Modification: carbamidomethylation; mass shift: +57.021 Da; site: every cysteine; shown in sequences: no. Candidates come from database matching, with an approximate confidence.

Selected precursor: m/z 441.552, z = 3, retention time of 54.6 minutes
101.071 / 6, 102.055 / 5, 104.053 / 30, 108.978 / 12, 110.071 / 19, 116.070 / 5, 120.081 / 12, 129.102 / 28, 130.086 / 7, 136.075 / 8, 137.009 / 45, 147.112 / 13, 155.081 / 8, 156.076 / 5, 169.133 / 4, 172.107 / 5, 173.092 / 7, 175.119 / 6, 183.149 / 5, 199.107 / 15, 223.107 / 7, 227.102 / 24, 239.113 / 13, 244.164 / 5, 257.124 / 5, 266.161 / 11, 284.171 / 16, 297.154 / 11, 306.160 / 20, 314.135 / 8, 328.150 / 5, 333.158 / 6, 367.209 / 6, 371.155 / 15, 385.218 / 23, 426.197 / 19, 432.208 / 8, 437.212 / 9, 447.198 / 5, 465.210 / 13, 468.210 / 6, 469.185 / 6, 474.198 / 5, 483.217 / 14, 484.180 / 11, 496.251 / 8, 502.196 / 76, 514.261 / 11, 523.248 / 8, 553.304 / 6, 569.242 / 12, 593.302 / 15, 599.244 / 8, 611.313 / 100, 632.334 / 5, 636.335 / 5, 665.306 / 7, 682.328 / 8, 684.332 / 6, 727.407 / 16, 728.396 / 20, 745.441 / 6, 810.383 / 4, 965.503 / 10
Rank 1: MPESGPLPETHK, probability 0.99
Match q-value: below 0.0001 | Precursor neutral mass: 1321.634 Da
Ion assignments:
immonium E	102.055
immonium M	104.053
immonium H	110.071
y(1)-H2O	129.102
y(1)-NH3	130.086
y(1)	147.112
GP internal	155.081
PE-CO internal	199.107
PE internal	227.102
TH internal	239.113
y(2)-H2O	266.161
y(2)	284.171
y(5)-H2O²⁺	297.154
y(5)²⁺	306.160
PES internal	314.135
PET internal	328.150
y(3)-H2O	367.209
PESG internal	371.155
y(3)	385.218
PETH internal	465.210
PESGP internal	468.210
a(5)	474.198
b(5)-H2O	484.180
y(4)-H2O	496.251
b(5)	502.196
y(4)	514.261
y(5)-H2O	593.302
b(6)	599.244
y(5)	611.313
y(9)	965.503

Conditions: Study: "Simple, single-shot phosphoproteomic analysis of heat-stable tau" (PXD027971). Species in the dataset: Macaca mulatta and Rattus norvegicus. Sample conditions: material: dorsolateral prefrontal cortex; time: 15.5 years of age; age group: young; extract: heat-stable fraction, total lysate (unenriched). Protease for the digest: trypsin. MS used: Q Exactive.